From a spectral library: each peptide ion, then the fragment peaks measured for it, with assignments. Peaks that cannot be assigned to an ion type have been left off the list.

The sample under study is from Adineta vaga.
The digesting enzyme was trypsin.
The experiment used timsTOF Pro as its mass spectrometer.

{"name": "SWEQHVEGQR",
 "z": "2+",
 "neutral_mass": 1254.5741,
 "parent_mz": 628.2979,
 "x": [246.123, 274.118, 294.661, 360.201, 363.190, 403.164, 418.214, 482.739, 483.225, 489.242, 491.740, 576.269, 584.780, 588.310, 619.291, 619.786, 640.284, 668.280, 707.357, 725.370, 739.355, 767.347, 836.396, 853.429, 896.392, 964.460, 965.451, 982.473],
 "i": [9, 28, 6, 23, 13, 18, 6, 17, 6, 82, 29, 7, 28, 89, 12, 28, 9, 31, 7, 100, 7, 13, 17, 57, 6, 7, 16, 65],
 "assignment": ["a2", "b2", "y5++", "y3", "y6++", "b3", "y7-H2O++", "y8-H2O++", "y8-NH3++", "y4", "y8++", "y9-NH3++", "y9++", "y5", "p-H2O++", "p-NH3++", "a5", "b5", "y6-H2O", "y6", "a6", "b6", "y7-NH3", "y7", "b7", "y8-H2O", "y8-NH3", "y8"]}
Est. probability: 0.99

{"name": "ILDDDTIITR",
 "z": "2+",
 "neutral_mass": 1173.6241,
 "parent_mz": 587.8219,
 "x": [229.117, 276.167, 342.205, 344.146, 346.089, 389.253, 447.135, 459.171, 502.334, 572.256, 585.372, 603.383, 655.294, 673.307, 718.409, 833.437, 930.456, 931.442, 948.463, 1043.534, 1061.550],
 "i": [3, 3, 4, 2, 2, 9, 4, 1, 10, 2, 4, 32, 5, 3, 29, 39, 8, 5, 100, 3, 39],
 "assignment": ["internal LD", "y2", "b3", "internal LDD", "internal DDD", "y3", "internal DDDT", "internal LDDD", "y4", "b5", "y5-H2O", "y5", "b6-H2O", "b6", "y6", "y7", "y8-H2O", "y8-NH3", "y8", "y9-H2O", "y9"]}
Est. probability: 0.99

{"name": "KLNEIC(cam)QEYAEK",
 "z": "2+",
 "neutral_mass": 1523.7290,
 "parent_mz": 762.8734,
 "x": [258.144, 276.156, 347.193, 357.178, 364.151, 443.729, 468.244, 499.735, 508.243, 510.257, 570.362, 576.258, 581.329, 585.268, 598.357, 616.290, 639.298, 741.361, 753.864, 754.361, 758.390, 767.365, 886.449, 910.355, 927.387, 1015.490, 1040.475, 1152.506, 1283.556, 1378.623, 1396.641],
 "i": [30, 27, 57, 47, 16, 10, 23, 9, 13, 58, 31, 10, 42, 14, 88, 11, 33, 14, 29, 95, 26, 34, 33, 20, 100, 66, 28, 11, 39, 11, 19],
 "assignment": ["y2-H2O", "y2", "y3", "internal LNE", "internal EYA", "b7++", "b4-NH3", "b8-NH3++", "b8++", "y4", "a5", "y9-H2O++", "b5-NH3", "y9++", "b5", "b10-H2O++", "y5", "b6-NH3", "p-H2O++", "p-NH3++", "b6", "y6", "b7", "y7-NH3", "y7", "b8", "y8", "y9-NH3", "y10", "b11", "y11"]}
Est. probability: 0.99

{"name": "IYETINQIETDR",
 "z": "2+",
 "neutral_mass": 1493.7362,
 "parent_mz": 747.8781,
 "x": [249.161, 277.155, 290.145, 293.113, 356.193, 376.147, 391.194, 394.164, 406.200, 457.239, 479.250, 489.233, 507.245, 520.237, 592.337, 602.318, 616.290, 620.334, 633.321, 682.328, 738.876, 761.378, 858.393, 875.423, 988.504, 1089.553, 1200.590, 1218.593],
 "i": [25, 16, 8, 25, 5, 7, 5, 13, 17, 7, 6, 15, 20, 31, 6, 18, 4, 6, 31, 11, 11, 27, 21, 100, 37, 31, 5, 36],
 "assignment": ["a2", "b2", "y2", "internal YE", "internal INQ", "internal YET-H2O", "y3", "internal YET", "b3", "internal TINQ", "a4", "b4-H2O", "b4", "y4", "a5", "b5-H2O", "y5-NH3", "b5", "y5", "y11-H2O++", "p-H2O++", "y6", "y7-NH3", "y7", "y8", "y9", "y10-H2O", "y10"]}
Est. probability: 0.99